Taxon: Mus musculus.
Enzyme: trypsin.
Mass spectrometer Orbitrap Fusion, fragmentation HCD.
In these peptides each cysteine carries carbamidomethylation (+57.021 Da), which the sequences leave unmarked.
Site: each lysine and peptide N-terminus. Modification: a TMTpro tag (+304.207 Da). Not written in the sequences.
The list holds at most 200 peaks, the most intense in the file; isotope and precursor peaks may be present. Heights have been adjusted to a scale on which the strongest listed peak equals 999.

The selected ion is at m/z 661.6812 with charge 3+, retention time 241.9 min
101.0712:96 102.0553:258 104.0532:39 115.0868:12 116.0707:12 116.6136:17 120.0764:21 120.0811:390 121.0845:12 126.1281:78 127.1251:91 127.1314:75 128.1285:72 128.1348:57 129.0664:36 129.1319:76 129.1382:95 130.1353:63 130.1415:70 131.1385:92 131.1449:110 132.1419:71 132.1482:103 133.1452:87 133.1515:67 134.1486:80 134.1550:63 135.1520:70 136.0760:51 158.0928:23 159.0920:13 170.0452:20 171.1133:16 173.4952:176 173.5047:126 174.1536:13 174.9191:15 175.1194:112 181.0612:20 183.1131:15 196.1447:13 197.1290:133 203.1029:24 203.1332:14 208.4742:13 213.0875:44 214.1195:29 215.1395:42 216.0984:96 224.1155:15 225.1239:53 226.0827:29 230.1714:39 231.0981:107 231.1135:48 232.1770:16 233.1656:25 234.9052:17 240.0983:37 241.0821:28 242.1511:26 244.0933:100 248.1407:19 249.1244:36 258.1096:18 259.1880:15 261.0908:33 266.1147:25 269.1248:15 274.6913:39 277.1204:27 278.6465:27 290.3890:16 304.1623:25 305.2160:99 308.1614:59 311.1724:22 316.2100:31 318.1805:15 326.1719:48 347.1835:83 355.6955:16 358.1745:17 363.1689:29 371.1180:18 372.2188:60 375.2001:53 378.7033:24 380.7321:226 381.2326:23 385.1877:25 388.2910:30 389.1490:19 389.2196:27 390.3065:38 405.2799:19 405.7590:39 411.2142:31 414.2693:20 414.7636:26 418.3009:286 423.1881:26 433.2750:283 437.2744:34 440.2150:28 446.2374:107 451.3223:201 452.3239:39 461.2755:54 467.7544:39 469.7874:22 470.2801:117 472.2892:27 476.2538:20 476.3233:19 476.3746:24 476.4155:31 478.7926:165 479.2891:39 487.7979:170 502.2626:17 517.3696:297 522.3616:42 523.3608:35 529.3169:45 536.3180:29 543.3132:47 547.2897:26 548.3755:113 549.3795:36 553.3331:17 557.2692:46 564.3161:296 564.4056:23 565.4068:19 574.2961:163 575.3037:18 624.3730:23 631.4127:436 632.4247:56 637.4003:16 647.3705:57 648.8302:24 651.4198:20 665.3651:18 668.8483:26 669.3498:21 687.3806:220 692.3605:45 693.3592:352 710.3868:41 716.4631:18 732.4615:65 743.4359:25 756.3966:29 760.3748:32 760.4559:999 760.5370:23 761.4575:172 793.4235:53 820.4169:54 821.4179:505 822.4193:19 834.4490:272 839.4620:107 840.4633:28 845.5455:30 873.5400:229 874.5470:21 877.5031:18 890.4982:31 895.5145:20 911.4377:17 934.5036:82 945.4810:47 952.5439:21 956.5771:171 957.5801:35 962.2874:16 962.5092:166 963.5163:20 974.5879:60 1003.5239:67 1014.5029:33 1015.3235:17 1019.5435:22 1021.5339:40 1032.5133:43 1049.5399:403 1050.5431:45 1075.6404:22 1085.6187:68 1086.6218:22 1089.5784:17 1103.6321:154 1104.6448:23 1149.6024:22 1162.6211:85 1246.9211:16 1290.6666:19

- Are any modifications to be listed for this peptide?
  No, none to report.

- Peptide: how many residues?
  Its length is 14 residues.

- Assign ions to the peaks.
  175.1194 (y1), 304.1623 (y2), 375.2001 (y3), 446.2374 (y4), 574.2961 (y5), 687.3806 (y6), 834.4490 (y7), 962.5092 (y8), 1049.5399 (y9), 1162.6211 (y10), 433.2750 (b1), 564.3161 (b2), 693.3592 (b3), 821.4179 (b4), 934.5036 (b5), 1021.5339 (b6), 1149.6024 (b7), 158.0928 (y1-NH3), 358.1745 (y3-NH3), 557.2692 (y5-NH3), 278.6465 (y5-H2O++), 945.4810 (y8-NH3), 1032.5133 (y9-NH3), 547.2897 (b2-NH3), 1003.5239 (b6-H2O), 405.2799 (a1), 536.3180 (a2), 665.3651 (a3), 793.4235 (a4), 363.1689 (internal SQF), 389.1490 (internal MEQ), 389.2196 (internal QFL), 476.2538 (internal ISQF), 101.0712 (imm(Q)), 102.0553 (imm(E)), 104.0532 (imm(M)), 120.0811 (imm(F)), 305.2160 (tag ion), 126.1281 (reporter ion), 127.1251 (reporter ion), 127.1314 (reporter ion), 128.1285 (reporter ion), 128.1348 (reporter ion), 129.1319 (reporter ion), 129.1382 (reporter ion), 130.1353 (reporter ion), 130.1415 (reporter ion), 131.1385 (reporter ion), 131.1449 (reporter ion), 132.1419 (reporter ion), 132.1482 (reporter ion), 133.1452 (reporter ion), 133.1515 (reporter ion), 134.1486 (reporter ion), 134.1550 (reporter ion), 135.1520 (reporter ion), 121.0845 (imm(F) iso1), 575.3037 (y5 iso1), 822.4193 (b4 iso1), 963.5163 (y8 iso1), 1050.5431 (y9 iso1)

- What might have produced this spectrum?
    QMEQISQFLQAAER (0.99)

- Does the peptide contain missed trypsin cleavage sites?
  No, none.

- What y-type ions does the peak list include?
  y1, y2, y3, y4, y5, y6, y7, y8, y9 and y10.

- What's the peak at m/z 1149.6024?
  That's b7 at m/z 1149.6024, in other words the first 7 residues (QMEQISQ), charge 1+.